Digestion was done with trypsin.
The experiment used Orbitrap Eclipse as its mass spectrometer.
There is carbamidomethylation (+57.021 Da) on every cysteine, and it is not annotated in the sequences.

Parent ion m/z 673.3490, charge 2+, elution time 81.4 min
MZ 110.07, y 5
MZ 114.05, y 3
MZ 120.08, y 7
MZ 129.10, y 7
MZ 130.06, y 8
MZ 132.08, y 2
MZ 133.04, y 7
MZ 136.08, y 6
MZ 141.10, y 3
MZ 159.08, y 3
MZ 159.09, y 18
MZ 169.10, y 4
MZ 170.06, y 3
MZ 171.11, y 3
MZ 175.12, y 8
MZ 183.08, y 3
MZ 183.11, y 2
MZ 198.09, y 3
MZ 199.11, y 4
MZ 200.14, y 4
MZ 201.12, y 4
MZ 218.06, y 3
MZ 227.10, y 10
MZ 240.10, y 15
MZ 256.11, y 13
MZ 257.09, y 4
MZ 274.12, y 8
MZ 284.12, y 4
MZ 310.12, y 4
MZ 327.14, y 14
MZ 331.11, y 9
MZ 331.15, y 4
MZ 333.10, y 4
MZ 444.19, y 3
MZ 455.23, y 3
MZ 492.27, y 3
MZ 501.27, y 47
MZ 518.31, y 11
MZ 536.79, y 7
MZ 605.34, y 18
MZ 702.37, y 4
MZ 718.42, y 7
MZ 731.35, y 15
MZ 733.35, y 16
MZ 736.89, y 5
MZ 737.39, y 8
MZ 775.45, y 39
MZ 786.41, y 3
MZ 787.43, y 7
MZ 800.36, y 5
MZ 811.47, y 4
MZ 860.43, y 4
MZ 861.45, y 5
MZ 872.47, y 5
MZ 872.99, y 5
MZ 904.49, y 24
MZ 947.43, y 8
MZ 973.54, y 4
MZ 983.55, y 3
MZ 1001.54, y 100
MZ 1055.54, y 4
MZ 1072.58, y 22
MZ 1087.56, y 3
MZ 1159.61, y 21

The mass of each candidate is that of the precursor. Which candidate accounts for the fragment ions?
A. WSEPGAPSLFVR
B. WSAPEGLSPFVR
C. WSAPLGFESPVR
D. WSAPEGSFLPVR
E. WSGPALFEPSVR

B

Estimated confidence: 0.99
What each peak is:
175.12  y1
518.31  y4
605.34  y5
718.42  y6
775.45  y7
904.49  y8
1001.54  y9
501.27  y9++
1072.58  y10
536.79  y10++
1159.61  y11
274.12  b2
492.27  y9-H2O++
256.11  b2-H2O
327.14  b3-H2O
141.10  int. AP-CO
159.08  int. SA
169.10  int. AP
171.11  int. GL
183.11  int. LS-H2O
199.11  int. PE-CO
201.12  int. LS
227.10  int. PE
284.12  int. PEG
120.08  immonium F
159.09  immonium W